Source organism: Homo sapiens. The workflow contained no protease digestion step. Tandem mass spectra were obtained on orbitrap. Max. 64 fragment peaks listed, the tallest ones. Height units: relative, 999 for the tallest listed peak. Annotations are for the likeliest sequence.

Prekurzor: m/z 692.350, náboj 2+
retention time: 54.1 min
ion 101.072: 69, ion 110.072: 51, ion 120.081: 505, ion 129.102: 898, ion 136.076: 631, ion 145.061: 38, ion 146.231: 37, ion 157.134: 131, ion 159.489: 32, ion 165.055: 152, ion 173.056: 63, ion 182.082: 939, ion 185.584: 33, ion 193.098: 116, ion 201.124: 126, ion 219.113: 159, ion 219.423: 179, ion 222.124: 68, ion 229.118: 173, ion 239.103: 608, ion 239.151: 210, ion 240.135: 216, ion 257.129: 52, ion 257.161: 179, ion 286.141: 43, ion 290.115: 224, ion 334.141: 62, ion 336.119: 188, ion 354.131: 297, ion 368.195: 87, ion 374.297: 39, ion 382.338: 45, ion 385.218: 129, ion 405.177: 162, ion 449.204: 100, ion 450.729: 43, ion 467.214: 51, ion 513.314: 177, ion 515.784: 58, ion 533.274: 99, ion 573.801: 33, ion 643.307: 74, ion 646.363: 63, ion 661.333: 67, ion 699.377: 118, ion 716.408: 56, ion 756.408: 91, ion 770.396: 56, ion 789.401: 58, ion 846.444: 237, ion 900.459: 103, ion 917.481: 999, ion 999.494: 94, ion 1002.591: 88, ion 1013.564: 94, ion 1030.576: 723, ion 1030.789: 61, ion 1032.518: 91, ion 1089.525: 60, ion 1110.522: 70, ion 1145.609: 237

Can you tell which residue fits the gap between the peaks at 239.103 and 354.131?
Gap 115.028: aspartate (D), residue mass 115.027.

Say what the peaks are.
  182.082 y(1)
  239.103 y(2)
  354.131 y(3)
  467.214 y(4)
  999.494 y(9)
  257.161 b(2)
  385.218 b(3)
  513.314 b(4)
  699.377 b(6)
  846.444 b(7)
  917.481 b(8)
  1030.576 b(9)
  515.784 b(9)++
  1145.609 b(10)
  336.119 y(3)-H2O
  449.204 y(4)-H2O
  1110.522 y(10)-NH3
  239.151 b(2)-H2O
  240.135 b(2)-NH3
  368.195 b(3)-NH3
  900.459 b(8)-NH3
  450.729 b(8)-NH3++
  145.061 internal DG-CO
  173.056 internal DG
  201.124 internal ID-CO
  219.113 internal FA
  229.118 internal ID
  286.141 internal IDG
  334.141 internal GEF
  405.177 internal GEFA
  101.072 Q immonium
  120.081 F immonium
  136.076 Y immonium

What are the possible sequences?
KQQKGEFAIDGY (confidence 99%)